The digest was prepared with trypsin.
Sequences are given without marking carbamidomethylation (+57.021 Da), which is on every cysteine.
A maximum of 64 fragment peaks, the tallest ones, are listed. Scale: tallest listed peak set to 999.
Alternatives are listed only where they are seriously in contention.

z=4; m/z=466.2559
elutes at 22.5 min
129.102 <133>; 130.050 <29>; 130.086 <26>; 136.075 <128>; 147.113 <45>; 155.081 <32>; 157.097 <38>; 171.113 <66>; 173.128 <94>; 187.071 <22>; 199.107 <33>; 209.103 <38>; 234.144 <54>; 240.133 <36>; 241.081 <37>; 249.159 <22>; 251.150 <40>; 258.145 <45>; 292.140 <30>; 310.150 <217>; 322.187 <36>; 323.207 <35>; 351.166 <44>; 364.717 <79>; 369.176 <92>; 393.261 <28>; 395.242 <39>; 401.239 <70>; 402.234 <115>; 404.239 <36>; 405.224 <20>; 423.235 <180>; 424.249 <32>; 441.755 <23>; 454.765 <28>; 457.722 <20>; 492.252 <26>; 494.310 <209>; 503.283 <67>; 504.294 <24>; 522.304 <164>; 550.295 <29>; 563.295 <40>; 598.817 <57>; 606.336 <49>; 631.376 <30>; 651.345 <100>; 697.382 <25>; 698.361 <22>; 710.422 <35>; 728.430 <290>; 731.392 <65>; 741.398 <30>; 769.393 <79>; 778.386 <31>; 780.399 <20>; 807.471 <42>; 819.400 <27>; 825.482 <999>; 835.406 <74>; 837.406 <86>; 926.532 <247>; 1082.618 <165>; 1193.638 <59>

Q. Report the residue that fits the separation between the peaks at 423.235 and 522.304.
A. gap=99.069; residue=valine (V); residue mass=99.068

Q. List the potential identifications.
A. TAHLVEEGVTPPKTPASK
Assignment confidence: high

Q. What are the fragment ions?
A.
825.482 y8
728.430 y7
926.532 y9
310.150 b3
494.310 a5
423.235 b4
1082.618 y11
522.304 b5
129.102 y1-H2O
402.234 y4
651.345 b6
837.406 b8
364.717 y7++
503.283 y5
171.113 TP-CO internal
234.144 y2
606.336 y12++
147.113 y1
258.145 GVT internal
807.471 y8-H2O
251.150 HL internal
395.242 a4
157.097 GV internal
209.103 AH internal
404.239 y8-H2O++
322.187 AHL internal
240.133 GVT-H2O internal
323.207 PPK internal
710.422 y7-H2O
199.107 TP internal
155.081 b2-H2O
631.376 y6
292.140 b3-H2O
454.765 y9-H2O++
819.400 b8-H2O
130.086 y1-NH3
504.294 b5-H2O
187.071 EG internal
405.224 b4-H2O

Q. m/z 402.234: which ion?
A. Assignment for m/z 402.234: y4, i.e. the last 4 residues (PASK), charge 1+.

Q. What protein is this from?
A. Pyrimidine 5'-nucleotidase (SMACR_01726, A0A8S9A1U0), residues 205 to 222.

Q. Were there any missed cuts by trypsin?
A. Missed cleavage count: 1; located after K13.